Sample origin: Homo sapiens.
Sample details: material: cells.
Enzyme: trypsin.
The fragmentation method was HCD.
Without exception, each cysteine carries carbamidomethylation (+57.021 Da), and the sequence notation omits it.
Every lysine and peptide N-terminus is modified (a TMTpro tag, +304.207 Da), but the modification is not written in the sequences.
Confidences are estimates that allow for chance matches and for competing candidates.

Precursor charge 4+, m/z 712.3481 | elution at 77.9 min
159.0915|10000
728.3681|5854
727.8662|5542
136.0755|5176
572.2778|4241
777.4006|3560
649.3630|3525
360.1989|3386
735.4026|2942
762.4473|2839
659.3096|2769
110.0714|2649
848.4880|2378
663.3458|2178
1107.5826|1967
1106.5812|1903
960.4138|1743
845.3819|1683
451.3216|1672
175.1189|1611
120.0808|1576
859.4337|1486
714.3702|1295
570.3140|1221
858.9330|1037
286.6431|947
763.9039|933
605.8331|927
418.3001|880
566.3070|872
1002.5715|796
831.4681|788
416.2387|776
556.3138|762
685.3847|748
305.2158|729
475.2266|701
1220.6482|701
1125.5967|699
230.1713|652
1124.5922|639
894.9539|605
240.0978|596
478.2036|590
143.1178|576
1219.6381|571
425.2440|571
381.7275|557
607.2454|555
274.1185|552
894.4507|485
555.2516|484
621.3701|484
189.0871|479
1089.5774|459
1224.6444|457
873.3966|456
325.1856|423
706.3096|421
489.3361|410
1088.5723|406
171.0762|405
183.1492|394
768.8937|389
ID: LAMDLPGHADEVYAVDWSPDGQR
ID confidence: almost certain
Intensity explained: 69%; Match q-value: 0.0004; Residues whose order the peaks leave open: M3-D4, P6-H8, G21-Q22
Peaks accounted for:
* 175.1189 = y1
* 360.1989 = y3
* 475.2266 = y4
* 572.2778 = y5
* 286.6431 = y5++
* 659.3096 = y6
* 845.3819 = y7
* 960.4138 = y8
* 418.3001 = b1
* 489.3361 = b2
* 735.4026 = b4
* 848.4880 = b5
* 570.3140 = b8++
* 605.8331 = b9++
* 663.3458 = b10++
* 727.8662 = b11++
* 777.4006 = b12++
* 858.9330 = b13++
* 894.4507 = b14++
* 555.2516 = y5-NH3
* 274.1185 = internal WS
* 478.2036 = internal PGHAD
* 607.2454 = internal PGHADE
* 110.0714 = imm. H
* 136.0755 = imm. Y
* 159.0915 = imm. W
* 305.2158 = tag ion
* 728.3681 = b11++ iso1
* 859.4337 = b13++ iso1
* 894.9539 = b14++ iso1